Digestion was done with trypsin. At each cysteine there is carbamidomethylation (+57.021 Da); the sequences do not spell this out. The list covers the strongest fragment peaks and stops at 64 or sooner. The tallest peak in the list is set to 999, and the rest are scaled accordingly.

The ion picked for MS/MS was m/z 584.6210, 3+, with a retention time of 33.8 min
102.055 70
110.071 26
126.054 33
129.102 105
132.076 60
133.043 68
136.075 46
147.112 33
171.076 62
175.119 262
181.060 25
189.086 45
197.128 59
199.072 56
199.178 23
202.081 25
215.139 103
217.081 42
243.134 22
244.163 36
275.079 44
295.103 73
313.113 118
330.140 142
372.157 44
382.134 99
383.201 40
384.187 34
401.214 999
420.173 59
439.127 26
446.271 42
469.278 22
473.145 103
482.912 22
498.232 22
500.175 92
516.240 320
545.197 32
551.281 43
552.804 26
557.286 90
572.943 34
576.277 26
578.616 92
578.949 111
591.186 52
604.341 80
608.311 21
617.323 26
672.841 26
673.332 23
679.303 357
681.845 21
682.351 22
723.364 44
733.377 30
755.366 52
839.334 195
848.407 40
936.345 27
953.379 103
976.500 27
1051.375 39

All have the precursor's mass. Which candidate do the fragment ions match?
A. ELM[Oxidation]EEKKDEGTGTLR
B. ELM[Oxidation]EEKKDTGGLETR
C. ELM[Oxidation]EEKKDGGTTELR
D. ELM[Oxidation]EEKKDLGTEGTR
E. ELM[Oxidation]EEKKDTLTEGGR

The peptide is ELM[Oxidation]EEKKDEGTGTLR (A). b and y ions with a match: 11 for A, 9 for B, 9 for C, 9 for D and 9 for E.

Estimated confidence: 99%
Assignments:
102.06: a1
175.12: y1
215.14: a2
243.13: b2
372.16: b3-H2O
446.27: y4
552.80: y10++
578.62: parent-H2O+++
578.95: parent-NH3+++
604.34: y6
608.31: y11-H2O++
617.32: y11++
672.84: y12-H2O++
673.33: y12-NH3++
681.85: y12++
682.35: y12++ iso1
723.36: y13-CH4SO++
733.38: y7
755.37: y13++
848.41: y8
976.50: y9
Another precursor seems to contribute: ESNCYDPER, charge 2, m/z 585.23; its peaks: b2 217.08, y3 401.21, y4 516.24, y5 679.30, y6 839.33, y7 953.38